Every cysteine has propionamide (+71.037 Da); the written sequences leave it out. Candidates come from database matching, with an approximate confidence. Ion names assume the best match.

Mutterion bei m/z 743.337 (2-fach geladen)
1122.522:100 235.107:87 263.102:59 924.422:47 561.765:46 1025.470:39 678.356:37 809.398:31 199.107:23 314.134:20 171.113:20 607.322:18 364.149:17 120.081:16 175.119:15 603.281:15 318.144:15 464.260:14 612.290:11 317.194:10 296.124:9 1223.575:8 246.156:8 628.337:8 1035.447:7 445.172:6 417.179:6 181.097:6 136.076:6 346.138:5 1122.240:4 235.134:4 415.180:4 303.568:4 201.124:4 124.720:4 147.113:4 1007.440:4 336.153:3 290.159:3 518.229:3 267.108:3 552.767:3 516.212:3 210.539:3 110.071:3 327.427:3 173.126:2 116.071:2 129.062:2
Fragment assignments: 120.08: immonium F | 171.11: int TP-CO | 175.12: y1 | 181.10: int TP-H2O | 199.11: int TP | 235.11: a2 | 246.16: y2 | 263.10: b2 | 296.12: int PTD-H2O | 314.13: int PTD | 317.19: y3 | 336.15: a3 | 346.14: b3-H2O | 364.15: b3 | 415.18: int TPTD | 445.17: int PTDM | 464.26: y4 | 516.21: int PTDMA | 561.77: y10(2+) | 603.28: y11-H2O(2+) | 607.32: y5 | 612.29: y11(2+) | 678.36: y6 | 809.40: y7 | 924.42: y8 | 1025.47: y9 | 1122.52: y10 | 1223.58: y11
Peptide candidates:
- DFTPTDMAE[Methyl]FAAR: probable
Mods: methylation on E9 | Molecular formula: C65H96N16O22S | Calculated mass: 1484.6606 Da | Intensity explained: 88% | Bonds covered: 11 of 12 | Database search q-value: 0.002 | Taxon: Bos taurus | Neutral mass: 1484.659 Da

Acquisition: Material from Bos taurus was analysed. The digest was prepared with trypsin. The mass spectrometer used for acquisition was Q Exactive HF.